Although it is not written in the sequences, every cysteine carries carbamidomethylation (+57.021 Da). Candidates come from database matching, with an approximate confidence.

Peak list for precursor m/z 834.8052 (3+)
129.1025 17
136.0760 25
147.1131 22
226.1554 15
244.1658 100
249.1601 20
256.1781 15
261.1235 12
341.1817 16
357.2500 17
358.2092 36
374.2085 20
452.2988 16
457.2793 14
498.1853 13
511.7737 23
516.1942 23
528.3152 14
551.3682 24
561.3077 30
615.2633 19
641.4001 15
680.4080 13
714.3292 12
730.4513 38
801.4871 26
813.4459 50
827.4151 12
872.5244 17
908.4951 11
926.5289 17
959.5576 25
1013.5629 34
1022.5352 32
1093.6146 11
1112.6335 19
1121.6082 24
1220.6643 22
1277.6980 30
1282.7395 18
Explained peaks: y1 +K 147.1131; y2 +P 244.1658; y3 +N 358.2092; y4 +V 457.2793; y5 +A 528.3152; y6 +L 641.4001; y8 +GD 813.4459; y9 +L 926.5289; y10 +S 1013.5629; y11 +V 1112.6335; y13 +GI 1282.7395; b2 +RV 256.1781; b4 +PV 452.2988; b5 +V 551.3682; b6 +E 680.4080; b8 +NN 908.4951; b9 +N 1022.5352; b9++ 511.7737; b10 +V 1121.6082; b10++ 561.3077; b12 +VG 1277.6980; y1-H2O 129.1025; y2-H2O 226.1554; y3-NH3 341.1817; a10 1093.6146
Assignment: RVPVVENNNVVGIVSLGDLAVNPK - secure
Theoretical neutral mass: 2501.3966 Da | Precursor mass error: -1.1 ppm | Matched intensity: 67% | Cleavages seen: 19 of 23 | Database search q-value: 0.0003

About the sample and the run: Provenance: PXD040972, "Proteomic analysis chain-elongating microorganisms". Recorded for this sample: organism: Clostridium kluyveri-dominated enrichment culture; material: cell pellet; medium: mineral medium. Protein digestion was performed with trypsin. Spectra were recorded on Q Exactive using HCD fragmentation.